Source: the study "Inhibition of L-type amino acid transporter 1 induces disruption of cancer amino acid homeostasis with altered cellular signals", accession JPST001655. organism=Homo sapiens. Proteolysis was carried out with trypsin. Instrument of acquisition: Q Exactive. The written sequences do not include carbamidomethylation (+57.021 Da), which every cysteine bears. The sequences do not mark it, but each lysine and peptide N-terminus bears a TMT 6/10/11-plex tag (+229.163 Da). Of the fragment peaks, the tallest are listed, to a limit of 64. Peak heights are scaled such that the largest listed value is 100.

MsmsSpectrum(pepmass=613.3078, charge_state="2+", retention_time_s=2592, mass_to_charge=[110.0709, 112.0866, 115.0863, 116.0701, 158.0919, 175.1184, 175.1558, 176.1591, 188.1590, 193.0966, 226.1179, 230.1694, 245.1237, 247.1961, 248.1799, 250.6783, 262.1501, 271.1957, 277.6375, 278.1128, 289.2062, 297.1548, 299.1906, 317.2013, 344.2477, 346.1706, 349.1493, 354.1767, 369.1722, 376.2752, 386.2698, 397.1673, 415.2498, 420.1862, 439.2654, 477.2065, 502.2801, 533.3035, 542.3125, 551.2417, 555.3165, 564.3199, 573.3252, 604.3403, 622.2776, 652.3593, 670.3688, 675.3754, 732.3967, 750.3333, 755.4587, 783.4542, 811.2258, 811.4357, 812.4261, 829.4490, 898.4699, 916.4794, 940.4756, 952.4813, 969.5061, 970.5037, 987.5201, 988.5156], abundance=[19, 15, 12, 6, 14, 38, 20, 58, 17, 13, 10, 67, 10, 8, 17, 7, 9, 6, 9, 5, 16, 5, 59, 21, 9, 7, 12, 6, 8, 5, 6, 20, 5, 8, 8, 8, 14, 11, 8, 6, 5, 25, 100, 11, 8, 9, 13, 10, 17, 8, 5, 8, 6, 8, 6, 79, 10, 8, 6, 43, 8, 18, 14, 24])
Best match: S[Phospho]PGAAGLTSR 99%
Mods: phosphorylation on S1 | Chemical formula: C45[13C]4H86N14[15N]O19P | Theoretical neutral mass: 1224.6067 Da | Share of listed intensity explained: 39% | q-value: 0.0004
Fragment annotation: 112.0866 immonium R-NH3, 158.0919 y1-NH3, 175.1184 y1, 226.1179 int PGA, 230.1694 cleaved tag, 245.1237 y2-NH3, 262.1501 y2, 297.1548 int PGAA, 346.1706 y3-NH3, 354.1767 int PGAAG, 369.1722 a1, 397.1673 b1, 533.3035 y5, 551.2417 b3, 564.3199 prec-H3PO4++, 604.3403 y6, 622.2776 b4, 652.3593 b6-H3PO4, 675.3754 y7, 732.3967 y8, 750.3333 b6, 811.4357 y9-H2O, 812.4261 y9-NH3, 829.4490 y9